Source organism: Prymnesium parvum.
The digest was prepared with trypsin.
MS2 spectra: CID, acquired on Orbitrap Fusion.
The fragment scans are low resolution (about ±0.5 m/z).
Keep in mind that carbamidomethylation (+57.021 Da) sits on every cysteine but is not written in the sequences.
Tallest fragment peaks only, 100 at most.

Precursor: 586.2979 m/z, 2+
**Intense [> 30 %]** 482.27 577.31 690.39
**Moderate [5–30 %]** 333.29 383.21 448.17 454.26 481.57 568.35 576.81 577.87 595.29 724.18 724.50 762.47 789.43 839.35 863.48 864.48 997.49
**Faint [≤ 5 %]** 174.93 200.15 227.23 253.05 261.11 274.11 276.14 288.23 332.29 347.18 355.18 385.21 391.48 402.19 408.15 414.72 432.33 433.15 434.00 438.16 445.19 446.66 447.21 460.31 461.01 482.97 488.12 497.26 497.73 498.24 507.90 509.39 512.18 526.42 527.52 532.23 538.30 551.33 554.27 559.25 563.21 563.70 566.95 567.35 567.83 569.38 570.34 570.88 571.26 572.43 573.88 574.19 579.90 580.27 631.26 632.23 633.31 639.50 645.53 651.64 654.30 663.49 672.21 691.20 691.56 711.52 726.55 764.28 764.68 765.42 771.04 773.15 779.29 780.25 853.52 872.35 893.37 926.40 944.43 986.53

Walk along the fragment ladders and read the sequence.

For the precursor at m/z 586.2979 in charge state 2+, the neutral mass is 1170.581 Da.

y-ion ladder, read starting at the C-terminus, from H2O plus a proton (19.018):
y2 276.14: +257.12 = a mass that would fit A + W, or C(+57.02) + P, or E + K/Q, or R + T
y3 333.29: +57.15 = G
y4 448.17: +114.88 = D
y6 690.39: +242.22 = a mass that would fit E + L/I, or K/Q + N
y7 789.43: +99.04 = V
Step from the final y ion to the whole peptide (MH+): 382.16 = a gap, left open

The b ladder begins at 1.007 (a proton) and is read from the N-terminus:
b 383.21: +382.20 = a gap, left open
b 482.27: +99.06 = V
b 595.29: +113.02 = L/I
b 724.50: +129.21 = E
b 839.35: +114.85 = D
b 997.49: +158.14 = a mass that would fit A + S, or G + T
The whole peptide (MH+ - H2O) lies 156.09 above the last b ion, matching R

b 997.49 plus y 276.14 differs from the neutral mass plus two protons by 101.03 = T

Putting the steps together: [382.20]VLEDGTR. This is not a full sequence. Any L could be I.

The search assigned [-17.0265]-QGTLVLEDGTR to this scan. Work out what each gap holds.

Gap 382.20 -> [-17.0265]-QGTL (382.185)
Calculated mass 1170.588 Da; observed 1170.581 Da.

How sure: 0.99
Interpreted peaks:
690.39: y(6)+
482.27: b(5)+
448.17: y(4)+
454.26: a(5)+
595.29: b(6)+
383.21: b(4)+
333.29: y(3)+
789.43: y(7)+
839.35: b(8)+
724.50: b(7)+
997.49: b(10)+
276.14: y(2)+
691.20: y(6)+ isotope
355.18: a(4)+
253.05: b(3)-NH3+
559.25: y(5)-H2O+